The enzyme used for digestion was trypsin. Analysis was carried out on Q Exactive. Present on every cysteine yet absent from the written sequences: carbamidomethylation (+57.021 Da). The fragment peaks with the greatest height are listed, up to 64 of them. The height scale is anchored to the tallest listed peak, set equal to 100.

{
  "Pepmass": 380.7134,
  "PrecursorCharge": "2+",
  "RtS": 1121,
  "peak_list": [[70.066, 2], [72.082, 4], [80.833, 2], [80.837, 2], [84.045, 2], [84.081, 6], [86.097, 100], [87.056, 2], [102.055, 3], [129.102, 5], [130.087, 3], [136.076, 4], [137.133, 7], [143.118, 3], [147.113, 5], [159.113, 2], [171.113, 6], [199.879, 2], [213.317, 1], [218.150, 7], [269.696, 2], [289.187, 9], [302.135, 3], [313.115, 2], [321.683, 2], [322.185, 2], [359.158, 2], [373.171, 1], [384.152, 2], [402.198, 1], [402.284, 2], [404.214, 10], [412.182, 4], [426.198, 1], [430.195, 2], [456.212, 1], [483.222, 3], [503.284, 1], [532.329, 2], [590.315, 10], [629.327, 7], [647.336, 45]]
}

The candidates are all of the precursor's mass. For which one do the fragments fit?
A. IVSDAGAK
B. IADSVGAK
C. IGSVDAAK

It is C, IGSVDAAK.

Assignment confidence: 99%
Interpreted peaks: 86.10: imm. L/I; 647.34: y7; 590.32: y6; 404.21: y4; 289.19: y3; 218.15: y2; 629.33: y7-H2O; 171.11: b2; 84.08: imm. K-NH3; 129.10: y1-H2O; 147.11: y1; 72.08: imm. V; 143.12: a2; 130.09: y1-NH3; 302.14: internal SVD; 359.16: internal GSVD; 503.28: y5; 373.17: internal SVDA